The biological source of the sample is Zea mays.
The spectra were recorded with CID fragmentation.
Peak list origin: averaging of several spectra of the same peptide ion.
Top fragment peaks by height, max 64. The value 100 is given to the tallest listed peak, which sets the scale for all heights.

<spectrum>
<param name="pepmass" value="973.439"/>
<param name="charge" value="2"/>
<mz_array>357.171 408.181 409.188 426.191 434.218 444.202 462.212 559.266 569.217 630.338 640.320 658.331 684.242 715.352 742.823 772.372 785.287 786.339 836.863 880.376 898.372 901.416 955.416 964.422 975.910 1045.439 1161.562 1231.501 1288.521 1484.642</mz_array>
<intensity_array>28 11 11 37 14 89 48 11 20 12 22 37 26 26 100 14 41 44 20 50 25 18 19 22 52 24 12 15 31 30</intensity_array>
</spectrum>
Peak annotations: y3 +MMK at 409.188 | y4 +C(+57.02) at 569.217 | y5 +D at 684.242 | y6 +T at 785.287 | y7 +L at 898.372 | y8 +F at 1045.439 | y10 +GE at 1231.501 | y11 +G at 1288.521 | y13 +PV at 1484.642 | y13(2+) at 742.823 | y14(2+) +S at 786.339 | y15(2+) +T at 836.863 | y16(2+) +S at 880.376 | b5 at 462.212 | b6 +P at 559.266 | b7 +V at 658.331 | b8 +G at 715.352 | b9 +G at 772.372 | b10 +E at 901.416 | b12 +FL at 1161.562 | b4-H2O at 357.171 | b5-H2O at 444.202 | b7-H2O at 640.320 | a5 at 434.218 | a7 at 630.338 | parent-H2O(2+) at 964.422
Potential peptides:
1) SVSTSPVGGEFLTDC(+57.02)MMK | confident, 99%
PTMs: carbamidomethylation on C15
Chemical formula: C81H132N20O29S3
Calculated monoisotopic mass: 1944.8631 Da
Explained intensity: 87%
Bonds covered: 14 of 17
Residues whose order the peaks leave open: S1-V2, M16-K18